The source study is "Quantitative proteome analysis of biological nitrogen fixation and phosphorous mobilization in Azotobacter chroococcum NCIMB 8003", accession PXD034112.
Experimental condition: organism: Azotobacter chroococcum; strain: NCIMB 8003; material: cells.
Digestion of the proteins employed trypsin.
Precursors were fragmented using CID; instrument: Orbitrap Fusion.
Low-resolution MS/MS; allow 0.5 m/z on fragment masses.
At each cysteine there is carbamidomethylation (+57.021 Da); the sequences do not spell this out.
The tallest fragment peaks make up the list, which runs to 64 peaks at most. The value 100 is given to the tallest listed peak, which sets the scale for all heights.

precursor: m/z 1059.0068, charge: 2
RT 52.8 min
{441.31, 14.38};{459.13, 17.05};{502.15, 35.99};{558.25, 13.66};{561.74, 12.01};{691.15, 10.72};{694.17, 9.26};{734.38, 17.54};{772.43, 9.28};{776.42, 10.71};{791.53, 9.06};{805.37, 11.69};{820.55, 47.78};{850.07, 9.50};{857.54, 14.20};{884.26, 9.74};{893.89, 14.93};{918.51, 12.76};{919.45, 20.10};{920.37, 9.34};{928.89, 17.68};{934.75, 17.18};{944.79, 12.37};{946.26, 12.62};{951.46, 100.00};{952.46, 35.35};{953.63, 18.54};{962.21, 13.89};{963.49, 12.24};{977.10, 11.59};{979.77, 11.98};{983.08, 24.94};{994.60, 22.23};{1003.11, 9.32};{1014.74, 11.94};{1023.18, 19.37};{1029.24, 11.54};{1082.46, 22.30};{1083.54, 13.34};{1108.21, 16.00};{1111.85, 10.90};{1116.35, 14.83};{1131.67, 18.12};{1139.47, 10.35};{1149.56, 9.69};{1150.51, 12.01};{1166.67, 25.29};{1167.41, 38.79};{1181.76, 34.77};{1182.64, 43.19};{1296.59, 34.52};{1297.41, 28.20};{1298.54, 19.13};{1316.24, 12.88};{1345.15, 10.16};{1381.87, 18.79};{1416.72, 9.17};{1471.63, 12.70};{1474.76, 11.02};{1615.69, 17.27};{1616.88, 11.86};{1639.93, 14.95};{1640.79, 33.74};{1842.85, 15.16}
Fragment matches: y(4) = 502.15, y(9) = 951.46, y(10) +M = 1082.46, y(11) +V = 1181.76, y(12) +D = 1296.59, y(15) +PFV = 1639.93, y(15)++ = 820.55, b(15) = 1615.69, b(5)-NH3 = 558.25, b(8)-NH3 = 919.45, b(10)-NH3 = 1149.56, b(8)-NH3 13C = 920.37, y(9) 13C = 952.46, y(10) 13C = 1083.54, y(12) 13C = 1297.41, b(15) 13C = 1616.88
What it could be:
#1 YANEPFVDVMPAGSHPETR	90%
Modifications: none; Theoretical neutral mass: 2115.9684 Da; Matched intensity: 38%; Backbone bonds with an ion: 6 of 18